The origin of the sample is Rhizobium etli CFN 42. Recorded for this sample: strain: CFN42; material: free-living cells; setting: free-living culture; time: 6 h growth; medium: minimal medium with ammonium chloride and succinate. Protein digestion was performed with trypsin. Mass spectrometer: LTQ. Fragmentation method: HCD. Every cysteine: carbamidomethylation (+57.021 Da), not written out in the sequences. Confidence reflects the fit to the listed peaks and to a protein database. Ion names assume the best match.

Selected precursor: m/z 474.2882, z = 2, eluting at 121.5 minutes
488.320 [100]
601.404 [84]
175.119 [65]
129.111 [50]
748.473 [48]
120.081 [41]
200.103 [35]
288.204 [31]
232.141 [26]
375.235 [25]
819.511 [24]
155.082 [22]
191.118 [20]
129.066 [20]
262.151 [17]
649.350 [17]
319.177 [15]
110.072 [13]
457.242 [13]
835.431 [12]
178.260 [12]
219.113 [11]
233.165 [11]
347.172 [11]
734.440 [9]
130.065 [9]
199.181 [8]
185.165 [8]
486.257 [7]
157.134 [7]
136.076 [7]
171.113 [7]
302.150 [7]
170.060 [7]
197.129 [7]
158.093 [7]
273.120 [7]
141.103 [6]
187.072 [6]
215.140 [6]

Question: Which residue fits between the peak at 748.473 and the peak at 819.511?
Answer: The interval measures 71.038 and matches alanine (A), residue mass 71.037.

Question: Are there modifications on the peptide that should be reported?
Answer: The answer is no.

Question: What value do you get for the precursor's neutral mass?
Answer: By the relation M = (m/z − 1.00728) × 2, M is 946.562 Da.

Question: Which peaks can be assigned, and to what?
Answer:
mz,ion
120.081,immonium F
129.066,b2
158.093,y1-NH3
175.119,y1
191.118,int. AF-CO
200.103,b3
219.113,int. AF
262.151,y2
319.177,a4
347.172,b4
375.235,y3
488.320,y4
601.404,y5
748.473,y6
819.511,y7

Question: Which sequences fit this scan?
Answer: GAAFILLSR, probability 99%

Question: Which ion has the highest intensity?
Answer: The peak at m/z 488.320 is y4: the last 4 residues (LLSR), charge 1+.

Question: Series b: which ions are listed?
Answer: b2, b3 and b4.

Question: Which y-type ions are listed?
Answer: y1, y2, y3, y4, y5, y6 and y7.